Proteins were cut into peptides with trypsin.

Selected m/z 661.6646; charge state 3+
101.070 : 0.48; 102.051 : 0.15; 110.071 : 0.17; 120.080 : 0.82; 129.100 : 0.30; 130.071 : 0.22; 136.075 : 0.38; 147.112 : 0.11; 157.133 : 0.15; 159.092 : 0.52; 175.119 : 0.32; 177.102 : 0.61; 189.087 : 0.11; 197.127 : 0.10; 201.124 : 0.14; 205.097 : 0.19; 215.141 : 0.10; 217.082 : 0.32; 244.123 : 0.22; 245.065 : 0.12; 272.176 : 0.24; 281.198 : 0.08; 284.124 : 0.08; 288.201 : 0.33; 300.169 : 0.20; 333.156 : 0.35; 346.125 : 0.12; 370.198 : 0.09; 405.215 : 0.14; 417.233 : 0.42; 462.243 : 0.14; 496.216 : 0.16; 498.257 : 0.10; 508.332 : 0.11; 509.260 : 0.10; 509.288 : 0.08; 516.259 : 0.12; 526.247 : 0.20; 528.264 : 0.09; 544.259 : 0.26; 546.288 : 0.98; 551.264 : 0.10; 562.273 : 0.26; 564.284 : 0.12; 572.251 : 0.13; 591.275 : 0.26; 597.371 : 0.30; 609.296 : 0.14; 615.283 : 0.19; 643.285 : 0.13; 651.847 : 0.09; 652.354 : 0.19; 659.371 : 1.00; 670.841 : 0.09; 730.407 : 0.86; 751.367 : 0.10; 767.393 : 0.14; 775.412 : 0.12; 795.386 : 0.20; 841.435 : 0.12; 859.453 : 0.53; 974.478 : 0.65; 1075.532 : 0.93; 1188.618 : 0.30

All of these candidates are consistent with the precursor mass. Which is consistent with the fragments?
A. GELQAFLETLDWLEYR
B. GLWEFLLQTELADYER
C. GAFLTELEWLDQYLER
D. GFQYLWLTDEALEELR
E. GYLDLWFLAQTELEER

Answer: D

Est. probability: 99%
Fragment matches: y1 (175.119); y2 (288.201); y4 (546.288); y5 (659.371); y6 (730.407); y7 (859.453); y8 (974.478); y9 (1075.532); y10 (1188.618); b2 (205.097); b3 (333.156); b4 (496.216); b5 (609.296); b6 (795.386); y7-H2O (841.435); a2 (177.102); int. TD-CO (189.087); int. LT-H2O (197.127); int. LT (215.141); int. TD (217.082); int. LW-CO (272.176); int. LW (300.169); int. TDE (346.125); int. QYL (405.215); Q immonium (101.070); F immonium (120.080); Y immonium (136.075); W immonium (159.092)